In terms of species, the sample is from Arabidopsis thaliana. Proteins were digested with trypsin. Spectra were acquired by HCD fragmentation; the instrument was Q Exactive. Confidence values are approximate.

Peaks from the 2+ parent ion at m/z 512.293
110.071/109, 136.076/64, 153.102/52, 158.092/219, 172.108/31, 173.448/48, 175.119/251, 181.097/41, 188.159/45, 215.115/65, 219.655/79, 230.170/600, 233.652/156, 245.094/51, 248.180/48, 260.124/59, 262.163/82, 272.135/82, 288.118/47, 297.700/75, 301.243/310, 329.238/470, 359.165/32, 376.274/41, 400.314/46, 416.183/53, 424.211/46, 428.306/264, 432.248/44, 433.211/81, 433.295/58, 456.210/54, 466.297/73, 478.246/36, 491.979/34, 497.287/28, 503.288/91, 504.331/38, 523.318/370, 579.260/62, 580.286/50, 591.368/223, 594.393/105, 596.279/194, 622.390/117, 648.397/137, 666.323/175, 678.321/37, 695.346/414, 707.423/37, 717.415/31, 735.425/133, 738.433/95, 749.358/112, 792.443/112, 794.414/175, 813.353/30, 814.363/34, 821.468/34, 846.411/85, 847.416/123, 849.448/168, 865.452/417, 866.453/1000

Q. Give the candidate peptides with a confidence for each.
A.
* [+229.1629]-VVYGSGGR | confident, 99%

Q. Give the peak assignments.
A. 136.076 Imm-Y; 158.092 y1-NH3; 175.119 y1; 215.115 y2-NH3; 230.170 intact tag; 272.135 y3-NH3; 301.243 a1; 329.238 b1; 359.165 y4-NH3; 400.314 a2; 416.183 y5-NH3; 428.306 b2; 433.211 y5; 503.288 parent-H2O^2; 591.368 b3; 596.279 y6; 648.397 b4; 678.321 y7-NH3; 695.346 y7; 707.423 a5; 717.415 b5-H2O; 735.425 b5; 792.443 b6

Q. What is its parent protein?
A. Inactive GDSL esterase/lipase-like protein 25 (MVP1, Q7XA74), residues 209 to 216 (shared; other genes: 3).

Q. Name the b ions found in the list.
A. b1, b2, b3, b4, b5 and b6.